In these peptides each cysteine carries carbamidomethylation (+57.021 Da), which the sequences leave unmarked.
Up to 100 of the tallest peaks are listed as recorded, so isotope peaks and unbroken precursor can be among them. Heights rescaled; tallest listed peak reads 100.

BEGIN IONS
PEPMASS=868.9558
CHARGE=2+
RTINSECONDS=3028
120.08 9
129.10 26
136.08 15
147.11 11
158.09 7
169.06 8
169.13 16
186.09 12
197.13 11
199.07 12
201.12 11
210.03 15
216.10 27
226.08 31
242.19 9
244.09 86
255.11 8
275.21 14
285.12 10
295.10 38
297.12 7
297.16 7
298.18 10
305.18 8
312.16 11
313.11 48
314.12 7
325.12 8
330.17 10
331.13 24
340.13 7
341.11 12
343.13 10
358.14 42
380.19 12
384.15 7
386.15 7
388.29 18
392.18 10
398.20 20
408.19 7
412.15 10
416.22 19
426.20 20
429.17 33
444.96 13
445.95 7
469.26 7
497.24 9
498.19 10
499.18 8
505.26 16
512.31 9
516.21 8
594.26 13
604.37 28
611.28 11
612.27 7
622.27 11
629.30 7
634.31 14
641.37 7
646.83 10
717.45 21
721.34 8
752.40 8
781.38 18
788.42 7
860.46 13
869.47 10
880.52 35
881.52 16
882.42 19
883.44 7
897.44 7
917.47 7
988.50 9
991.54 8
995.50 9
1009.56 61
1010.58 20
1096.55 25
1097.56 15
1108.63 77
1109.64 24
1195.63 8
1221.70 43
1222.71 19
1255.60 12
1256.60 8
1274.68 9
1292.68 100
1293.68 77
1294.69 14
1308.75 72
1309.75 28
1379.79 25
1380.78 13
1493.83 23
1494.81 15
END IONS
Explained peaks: y1 +K at 147.11, y2 +K at 275.21, y3 +L at 388.29, y5 +SE at 604.37, y6 +I at 717.45, y7 +Y at 880.52, y8 +E at 1009.56, y9 +V at 1108.63, y11 +SL at 1308.75, y12 +A at 1379.79, y13 +N at 1493.83, b2 +NE at 244.09, b3 +N at 358.14, b4 +A at 429.17, b5 +S at 516.21, b6 +L at 629.30, y1-H2O at 129.10, y8-H2O at 991.54, b2-H2O at 226.08, b3-H2O at 340.13, b3-NH3 at 341.11, b4-NH3 at 412.15, b5-H2O at 498.19, b5-NH3 at 499.18, b6-H2O at 611.28, b6-NH3 at 612.27, a2 at 216.10, int. NA-CO at 158.09, int. NA at 186.09, int. SL at 201.12, int. LK at 242.19, int. ISE-H2O at 312.16, int. ISE at 330.17, int. VEY at 392.18, imm. Y at 136.08, y7+i at 881.52, y9+i at 1109.64, y11+i at 1309.75
Possible peptides:
1) NENASLVEYISELKK (prob. 0.99)
Molecular formula: C76H125N19O27; Calculated monoisotopic mass: 1735.8992 Da; Matched intensity: 48%; Backbone bonds with an ion: 12 of 14

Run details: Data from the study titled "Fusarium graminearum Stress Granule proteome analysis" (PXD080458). Derived from Fusarium graminearum. Recorded for this sample: extract: stress granule-enriched fraction. For digestion, trypsin was used. Mass spectrometer used: Q Exactive.